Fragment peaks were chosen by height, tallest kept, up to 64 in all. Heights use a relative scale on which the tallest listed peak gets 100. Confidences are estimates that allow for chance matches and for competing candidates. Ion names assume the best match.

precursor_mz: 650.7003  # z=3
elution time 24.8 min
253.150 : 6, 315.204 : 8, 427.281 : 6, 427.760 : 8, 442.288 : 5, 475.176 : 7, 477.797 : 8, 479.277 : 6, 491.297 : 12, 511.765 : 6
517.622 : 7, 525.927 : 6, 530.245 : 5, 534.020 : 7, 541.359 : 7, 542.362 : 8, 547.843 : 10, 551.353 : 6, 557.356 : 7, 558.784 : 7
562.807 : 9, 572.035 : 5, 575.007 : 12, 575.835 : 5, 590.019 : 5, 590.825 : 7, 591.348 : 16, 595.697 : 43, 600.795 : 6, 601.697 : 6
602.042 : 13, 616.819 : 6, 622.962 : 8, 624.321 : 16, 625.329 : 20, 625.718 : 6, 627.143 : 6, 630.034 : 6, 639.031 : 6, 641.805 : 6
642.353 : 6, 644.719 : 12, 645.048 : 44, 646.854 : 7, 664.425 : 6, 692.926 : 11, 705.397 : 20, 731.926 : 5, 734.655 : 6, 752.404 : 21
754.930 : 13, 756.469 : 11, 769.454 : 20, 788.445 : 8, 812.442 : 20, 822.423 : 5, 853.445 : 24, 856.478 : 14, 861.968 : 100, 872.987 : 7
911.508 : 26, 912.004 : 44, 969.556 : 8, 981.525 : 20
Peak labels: {"b4": 442.288, "b5": 541.359, "y11++": 591.348, "y6": 624.321, "parent-H2O+++": 644.719, "parent-NH3+++": 645.048, "y13++": 705.397, "y7": 752.404, "y14++": 754.930, "b14++": 756.469, "b7": 769.454, "y15++": 812.442, "y8": 853.445, "b8": 856.478, "y16++": 861.968, "y17++": 911.508, "y17++ isotope": 912.004, "b9": 969.556, "y9": 981.525}
Candidates, best first:
1. KVVDVLDSIKTKGKSADF: almost certain
Modified residues: none
Formula: C87H148N22O28
From protein: Carbonic anhydrase 2 (CA2, P00918)
Position in protein: 158-175
Peptide ends: one end was not made by the enzyme

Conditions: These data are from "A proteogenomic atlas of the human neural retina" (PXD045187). Species: Homo sapiens. Enzyme: chymotrypsin. Instrument for these spectra: timsTOF Pro 2.